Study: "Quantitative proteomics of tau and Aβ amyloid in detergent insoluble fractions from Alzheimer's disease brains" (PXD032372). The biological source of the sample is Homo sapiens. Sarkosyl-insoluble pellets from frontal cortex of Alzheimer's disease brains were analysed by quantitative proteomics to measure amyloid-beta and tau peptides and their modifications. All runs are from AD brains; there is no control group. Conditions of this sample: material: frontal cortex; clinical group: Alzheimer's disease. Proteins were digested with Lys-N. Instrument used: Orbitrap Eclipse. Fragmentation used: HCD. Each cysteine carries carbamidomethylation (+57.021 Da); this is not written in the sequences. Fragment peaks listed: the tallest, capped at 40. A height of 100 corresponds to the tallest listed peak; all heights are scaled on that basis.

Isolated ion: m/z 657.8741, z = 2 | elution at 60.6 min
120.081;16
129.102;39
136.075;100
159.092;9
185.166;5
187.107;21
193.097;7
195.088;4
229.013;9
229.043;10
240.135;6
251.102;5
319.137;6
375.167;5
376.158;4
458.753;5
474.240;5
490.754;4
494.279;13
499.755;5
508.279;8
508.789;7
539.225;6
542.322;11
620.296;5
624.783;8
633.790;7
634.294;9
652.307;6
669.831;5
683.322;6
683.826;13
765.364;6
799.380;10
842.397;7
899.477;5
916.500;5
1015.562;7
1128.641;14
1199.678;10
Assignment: KKGLDPYNVLAP - high
Mods: none | Formula: C61H99N15O17 | Monoisotopic mass: 1313.7343 Da | Precursor mass error: -0.5 ppm | Matched intensity: 44% | Cleavages seen: 5 of 11 | Protein: Cytochrome c oxidase subunit 5B, mitochondrial (COX5B, P10606) | Organism: Homo sapiens | Observed mass: 1313.734 Da
Peaks accounted for: y2 (187.107), b5 (542.322), b8 (916.500), b8(2+) (458.753), b9 (1015.562), b9(2+) (508.279), b10 (1128.641), b11 (1199.678), b8-NH3 (899.477), int PYN (375.167), imm(Y) (136.075)